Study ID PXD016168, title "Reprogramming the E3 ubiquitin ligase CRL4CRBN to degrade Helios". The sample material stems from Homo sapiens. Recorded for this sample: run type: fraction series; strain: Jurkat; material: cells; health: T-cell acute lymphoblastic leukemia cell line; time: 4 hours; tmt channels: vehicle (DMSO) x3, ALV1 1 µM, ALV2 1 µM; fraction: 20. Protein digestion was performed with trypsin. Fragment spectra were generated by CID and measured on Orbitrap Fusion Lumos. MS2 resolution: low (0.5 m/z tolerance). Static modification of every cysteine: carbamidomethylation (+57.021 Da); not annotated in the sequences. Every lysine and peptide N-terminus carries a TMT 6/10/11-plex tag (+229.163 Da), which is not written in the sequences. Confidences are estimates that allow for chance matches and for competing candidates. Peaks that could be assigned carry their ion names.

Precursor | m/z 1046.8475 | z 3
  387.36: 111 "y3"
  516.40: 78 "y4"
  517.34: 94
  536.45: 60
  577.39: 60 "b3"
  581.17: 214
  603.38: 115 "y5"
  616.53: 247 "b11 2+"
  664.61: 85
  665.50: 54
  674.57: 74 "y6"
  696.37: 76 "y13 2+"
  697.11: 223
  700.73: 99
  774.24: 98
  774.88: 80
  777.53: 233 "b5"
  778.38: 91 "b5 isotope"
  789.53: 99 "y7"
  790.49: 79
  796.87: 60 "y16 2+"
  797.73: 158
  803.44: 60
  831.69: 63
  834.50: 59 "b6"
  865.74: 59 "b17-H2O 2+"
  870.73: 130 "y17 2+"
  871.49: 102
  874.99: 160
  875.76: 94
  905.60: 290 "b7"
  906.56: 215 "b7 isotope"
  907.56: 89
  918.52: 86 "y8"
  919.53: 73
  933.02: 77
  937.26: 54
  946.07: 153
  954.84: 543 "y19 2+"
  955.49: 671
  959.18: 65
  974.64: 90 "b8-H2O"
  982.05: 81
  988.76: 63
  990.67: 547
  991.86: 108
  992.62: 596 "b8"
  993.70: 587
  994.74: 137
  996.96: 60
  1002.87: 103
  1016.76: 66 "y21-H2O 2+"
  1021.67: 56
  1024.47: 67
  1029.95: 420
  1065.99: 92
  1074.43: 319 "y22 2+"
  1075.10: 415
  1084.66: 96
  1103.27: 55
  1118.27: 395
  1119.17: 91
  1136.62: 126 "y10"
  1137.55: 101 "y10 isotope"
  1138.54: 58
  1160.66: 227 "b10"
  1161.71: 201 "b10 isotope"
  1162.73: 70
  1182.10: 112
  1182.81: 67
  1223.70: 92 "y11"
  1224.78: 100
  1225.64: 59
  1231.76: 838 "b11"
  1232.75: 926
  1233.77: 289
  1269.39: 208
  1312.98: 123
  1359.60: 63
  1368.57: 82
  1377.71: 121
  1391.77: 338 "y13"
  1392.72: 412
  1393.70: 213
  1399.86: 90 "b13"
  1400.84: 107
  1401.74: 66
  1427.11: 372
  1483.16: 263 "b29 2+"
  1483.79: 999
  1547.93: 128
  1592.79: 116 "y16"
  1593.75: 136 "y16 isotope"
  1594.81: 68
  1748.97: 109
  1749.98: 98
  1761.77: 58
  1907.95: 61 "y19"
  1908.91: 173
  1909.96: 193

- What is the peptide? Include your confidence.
  SPYSLGASPAAPAFGGSPASSMEDASEVIR - confident

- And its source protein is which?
  Kinesin-like protein KIF21B (KIF21B, O75037), residues 513 to 542.